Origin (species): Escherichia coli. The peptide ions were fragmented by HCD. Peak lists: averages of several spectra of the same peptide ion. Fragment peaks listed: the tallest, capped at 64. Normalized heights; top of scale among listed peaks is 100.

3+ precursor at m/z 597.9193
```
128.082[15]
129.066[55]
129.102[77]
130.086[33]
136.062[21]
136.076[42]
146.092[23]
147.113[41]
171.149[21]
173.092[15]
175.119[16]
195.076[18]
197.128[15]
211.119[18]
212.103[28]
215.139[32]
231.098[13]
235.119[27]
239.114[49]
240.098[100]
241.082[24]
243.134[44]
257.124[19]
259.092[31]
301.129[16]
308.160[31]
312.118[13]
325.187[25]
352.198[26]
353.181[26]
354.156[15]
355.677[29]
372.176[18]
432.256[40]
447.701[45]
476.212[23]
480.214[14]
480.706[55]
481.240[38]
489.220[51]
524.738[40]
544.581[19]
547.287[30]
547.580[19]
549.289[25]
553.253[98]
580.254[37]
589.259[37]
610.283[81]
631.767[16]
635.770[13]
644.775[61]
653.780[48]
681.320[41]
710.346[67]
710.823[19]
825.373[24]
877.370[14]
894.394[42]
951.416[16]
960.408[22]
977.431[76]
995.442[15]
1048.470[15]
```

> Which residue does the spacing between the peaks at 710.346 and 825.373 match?
Here the gap is 115.027, a match for aspartate (D) with its residue mass of 115.027.

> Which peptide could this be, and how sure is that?
QQIEEATS[Phospho]DYDREK (0.98)

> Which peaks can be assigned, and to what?
b2-NH3 (240.098), b5-H2O (610.283), y1-H2O (129.102), y5 (710.346), b2-H2O (239.114), y7-H3PO4^2+ (447.701), Imm-Y (136.076), y7-H3PO4 (894.394), y1 (147.113), b6-H2O (681.320), y3 (432.256), b4-H2O (481.240), y1-NH3 (130.086), y4 (547.287), y5^2+ (355.677), b3-NH3 (353.181), b3-H2O (352.198), y6 (825.373), b2 (257.124), internal IEE (372.176), y8-H3PO4 (995.442)

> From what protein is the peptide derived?
Chaperonin GroEL (groEL, P0A6F5), residues 351 to 364.